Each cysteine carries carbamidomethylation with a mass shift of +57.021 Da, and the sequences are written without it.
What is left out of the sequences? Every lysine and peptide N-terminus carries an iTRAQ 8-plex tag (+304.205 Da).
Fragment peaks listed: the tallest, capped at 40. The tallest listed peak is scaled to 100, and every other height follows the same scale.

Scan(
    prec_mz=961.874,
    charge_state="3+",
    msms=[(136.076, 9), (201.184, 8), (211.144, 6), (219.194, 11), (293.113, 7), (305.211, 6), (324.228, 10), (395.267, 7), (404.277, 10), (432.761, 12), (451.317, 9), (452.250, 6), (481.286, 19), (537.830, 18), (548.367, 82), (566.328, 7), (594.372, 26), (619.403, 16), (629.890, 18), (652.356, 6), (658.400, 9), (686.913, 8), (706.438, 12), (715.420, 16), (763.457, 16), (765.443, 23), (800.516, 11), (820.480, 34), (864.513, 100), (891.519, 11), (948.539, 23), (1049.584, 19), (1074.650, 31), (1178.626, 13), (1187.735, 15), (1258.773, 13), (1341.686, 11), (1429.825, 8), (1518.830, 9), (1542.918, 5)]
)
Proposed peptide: M[Oxidation]LSIVPLLAGGGLYETGAGGSAPK - confident
Modified residues: oxidation on M1; Chemical formula: C115[13C]14H215N31[15N]2O38S; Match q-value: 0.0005; Protein: Isocitrate dehydrogenase (NADP(+)) (PHATRDRAFT_45017, B7FVA8); Location: 637-660
Fragment assignments: 136.076: imm. Y | 211.144: internal-PL | 293.113: internal-YE | 305.211: intact tag | 324.228: internal-PLL | 395.267: internal-PLLA | 451.317: y1 | 452.250: b1 | 548.367: y2 | 619.403: y3 | 652.356: b3 | 706.438: y4 | 763.457: y5 | 765.443: b4 | 800.516: b5-CH4SO | 820.480: y6 | 864.513: b5 | 891.519: y7 | 948.539: y8 | 1049.584: y9 | 1074.650: b7 | 1178.626: y10 | 1187.735: b8 | 1258.773: b9 | 1341.686: y11 | 1429.825: b12 | 1542.918: b13

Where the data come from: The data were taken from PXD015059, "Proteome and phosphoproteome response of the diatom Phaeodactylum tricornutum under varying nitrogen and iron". The biological material was derived from Phaeodactylum tricornutum. Experimental condition: material: cells. The enzyme used for digestion was trypsin. Spectrometer: LTQ Orbitrap Velos.